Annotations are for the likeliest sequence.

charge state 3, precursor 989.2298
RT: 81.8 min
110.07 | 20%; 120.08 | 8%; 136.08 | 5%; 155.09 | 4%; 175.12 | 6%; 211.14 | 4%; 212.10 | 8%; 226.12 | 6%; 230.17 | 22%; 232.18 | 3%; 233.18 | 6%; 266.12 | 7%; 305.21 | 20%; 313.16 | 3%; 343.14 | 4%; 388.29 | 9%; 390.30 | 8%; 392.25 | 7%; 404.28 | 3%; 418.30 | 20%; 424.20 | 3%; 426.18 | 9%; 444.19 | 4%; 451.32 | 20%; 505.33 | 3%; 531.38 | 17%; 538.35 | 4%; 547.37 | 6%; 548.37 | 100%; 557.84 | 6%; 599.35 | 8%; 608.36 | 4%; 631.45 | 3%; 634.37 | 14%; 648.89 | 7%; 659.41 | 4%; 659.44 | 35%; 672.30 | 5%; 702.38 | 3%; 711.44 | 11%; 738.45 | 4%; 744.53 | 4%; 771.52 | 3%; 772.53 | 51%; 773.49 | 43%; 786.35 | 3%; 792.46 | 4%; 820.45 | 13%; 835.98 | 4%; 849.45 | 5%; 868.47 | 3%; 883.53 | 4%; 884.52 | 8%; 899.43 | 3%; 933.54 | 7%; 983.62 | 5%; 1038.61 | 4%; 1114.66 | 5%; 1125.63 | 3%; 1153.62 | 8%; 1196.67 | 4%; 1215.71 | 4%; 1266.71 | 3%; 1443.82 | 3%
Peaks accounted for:
* 451.32 = y1
* 548.37 = y2
* 773.49 = y4
* 1038.61 = y6
* 1196.67 = y8
* 418.30 = b1
* 531.38 = b2
* 659.44 = b3
* 772.53 = b4
* 983.62 = b6
* 1114.66 = b7
* 1215.71 = b8
* 1443.82 = b10
* 659.41 = y3-NH3
* 884.52 = y5-NH3
* 390.30 = a1
* 631.45 = a3
* 744.53 = a4
* 211.14 = internal LP
* 212.10 = internal PN
* 226.12 = internal QP
* 266.12 = internal HQ
* 343.14 = internal PNM
* 424.20 = internal SAHQ
* 444.19 = internal PNMT
* 672.30 = internal PNMTVE
* 110.07 = Imm-H
* 305.21 = whole tag
Sequence: (tmtpro)-LLQLPNMTVENIVSAHQPQPK(tmtpro)
Match confidence: near certain
Mods: a TMTpro tag on the N-terminus and a TMTpro tag on K21 | Chemical formula: C120[13C]14H223N31[15N]4O37S | Precursor mass error: -1.4 ppm | Bonds covered: 13 of 20 | Source protein: Ubiquitin-associated protein 2 (Ubap2, Q91VX2) | Position in protein: 481-501 | Protein's organism: Mus musculus

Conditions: Sample species: Mus musculus. Experimental condition: run type: fraction series; material: liver; fraction: 15. Proteins were digested with trypsin. How were the spectra acquired? On Orbitrap Exploris 480, using HCD.